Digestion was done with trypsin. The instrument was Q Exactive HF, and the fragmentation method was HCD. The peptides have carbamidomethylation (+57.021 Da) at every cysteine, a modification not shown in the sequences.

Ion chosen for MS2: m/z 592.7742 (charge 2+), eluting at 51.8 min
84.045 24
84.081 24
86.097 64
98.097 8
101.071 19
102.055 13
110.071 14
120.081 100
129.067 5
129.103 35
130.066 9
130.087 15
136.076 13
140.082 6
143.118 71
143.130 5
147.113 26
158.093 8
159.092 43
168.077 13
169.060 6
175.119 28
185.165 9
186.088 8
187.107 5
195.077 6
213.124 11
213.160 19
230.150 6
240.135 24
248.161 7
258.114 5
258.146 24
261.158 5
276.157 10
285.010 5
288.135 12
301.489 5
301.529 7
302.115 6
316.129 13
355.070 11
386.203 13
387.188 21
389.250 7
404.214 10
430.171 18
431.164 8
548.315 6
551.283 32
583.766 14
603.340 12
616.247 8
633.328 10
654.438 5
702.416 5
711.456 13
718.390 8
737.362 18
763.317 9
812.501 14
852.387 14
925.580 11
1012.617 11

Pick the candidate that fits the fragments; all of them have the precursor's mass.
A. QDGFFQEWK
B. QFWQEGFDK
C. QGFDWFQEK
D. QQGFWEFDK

C fits best. Matches among the b and y ions: 2 for A, 1 for B, 7 for C and 1 for D.

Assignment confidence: 99%
Assignments: 147.113: y1, 276.157: y2, 404.214: y3, 551.283: y4, 737.362: y5, 852.387: y6, 186.088: b2, 129.103: y1-H2O, 130.087: y1-NH3, 258.146: y2-H2O, 386.203: y3-H2O, 387.188: y3-NH3, 168.077: b2-H2O, 169.060: b2-NH3, 316.129: b3-NH3, 430.171: b4-H2O, 616.247: b5-H2O, 763.317: b6-H2O, 101.071: a1, 158.093: a2, 583.766: p-H2O++, 302.115: internal DW, 84.045: Imm-E-H2O, 84.081: Imm-K-NH3, 102.055: Imm-E, 120.081: Imm-F, 159.092: Imm-W